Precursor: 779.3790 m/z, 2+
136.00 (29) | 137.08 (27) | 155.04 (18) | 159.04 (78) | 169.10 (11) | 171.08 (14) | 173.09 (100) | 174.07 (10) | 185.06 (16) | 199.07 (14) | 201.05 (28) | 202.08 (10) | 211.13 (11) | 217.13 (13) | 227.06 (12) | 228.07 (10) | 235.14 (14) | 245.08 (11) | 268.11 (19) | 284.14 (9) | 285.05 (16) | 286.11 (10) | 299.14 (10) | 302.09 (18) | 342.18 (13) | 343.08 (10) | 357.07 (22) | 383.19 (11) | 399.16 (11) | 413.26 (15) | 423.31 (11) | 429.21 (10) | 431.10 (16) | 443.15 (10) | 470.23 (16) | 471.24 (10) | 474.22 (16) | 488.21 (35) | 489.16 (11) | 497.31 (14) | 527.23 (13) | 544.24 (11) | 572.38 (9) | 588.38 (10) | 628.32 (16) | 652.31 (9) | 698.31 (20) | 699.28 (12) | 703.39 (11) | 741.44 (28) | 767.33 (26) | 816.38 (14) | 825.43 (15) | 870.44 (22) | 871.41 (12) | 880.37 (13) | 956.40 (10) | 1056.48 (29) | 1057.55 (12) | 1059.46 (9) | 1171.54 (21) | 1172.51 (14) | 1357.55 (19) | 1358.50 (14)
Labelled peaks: 155.04 -> y1, 268.11 -> y2, 383.19 -> y3, 497.31 -> y4, 628.32 -> y5, 741.44 -> y6, 870.44 -> y7, 1056.48 -> y8, 1171.54 -> y9, 1357.55 -> y10, 201.05 -> b2, 173.09 -> a2, 474.22 -> a4, 159.04 -> imm W, 871.41 -> y7 iso1, 1057.55 -> y8 iso1, 1172.51 -> y9 iso1, 1358.50 -> y10 iso1
Rank 1: TVWDWELMNDIK(+8.01)
Confidence: almost certain
Modifications: a heavy SILAC label on K12; Elemental formula: C65[13C]6H104N14[15N]2O21S; Intensity explained: 43%; Bonds covered: 10 of 11; Protein's organism: Homo sapiens; Observed mass: 1556.743 Da; Order not shown by the fragments: T1-V2

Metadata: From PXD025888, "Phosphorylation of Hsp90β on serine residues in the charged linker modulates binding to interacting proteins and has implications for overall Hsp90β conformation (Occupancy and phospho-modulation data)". The biological source of the sample is Homo sapiens. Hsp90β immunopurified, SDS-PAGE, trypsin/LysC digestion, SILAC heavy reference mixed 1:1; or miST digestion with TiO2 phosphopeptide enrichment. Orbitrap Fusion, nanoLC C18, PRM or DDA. Measured on Orbitrap Fusion. MS2 resolution: low (0.5 m/z tolerance).